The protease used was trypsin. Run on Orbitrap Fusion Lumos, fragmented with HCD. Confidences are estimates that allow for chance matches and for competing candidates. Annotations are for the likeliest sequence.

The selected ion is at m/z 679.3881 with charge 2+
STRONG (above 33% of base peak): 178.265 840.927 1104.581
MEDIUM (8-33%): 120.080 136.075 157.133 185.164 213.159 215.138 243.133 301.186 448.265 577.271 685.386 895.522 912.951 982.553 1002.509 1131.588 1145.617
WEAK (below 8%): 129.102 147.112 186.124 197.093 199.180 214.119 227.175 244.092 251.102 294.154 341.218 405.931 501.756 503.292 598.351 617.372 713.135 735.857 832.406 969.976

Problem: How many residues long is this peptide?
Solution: It contains 13 residues.

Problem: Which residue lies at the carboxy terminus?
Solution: K (lysine).

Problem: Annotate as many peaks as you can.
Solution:
147.11,y1
301.19,y3
598.35,y6
685.39,y7
895.52,y9
448.27,y9^2
982.55,y10
1145.62,y11
213.16,b2
129.10,y1-H2O
186.12,y2-H2O
185.16,a2
136.08,Imm-Y

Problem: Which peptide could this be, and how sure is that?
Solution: VLYSPISPLSPGK [99%]

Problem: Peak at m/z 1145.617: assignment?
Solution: Assignment for m/z 1145.617: y11, i.e. the last 11 residues (YSPISPLSPGK), charge 1+.

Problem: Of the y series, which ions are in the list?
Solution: y1, y3, y6, y7, y9, y10 and y11.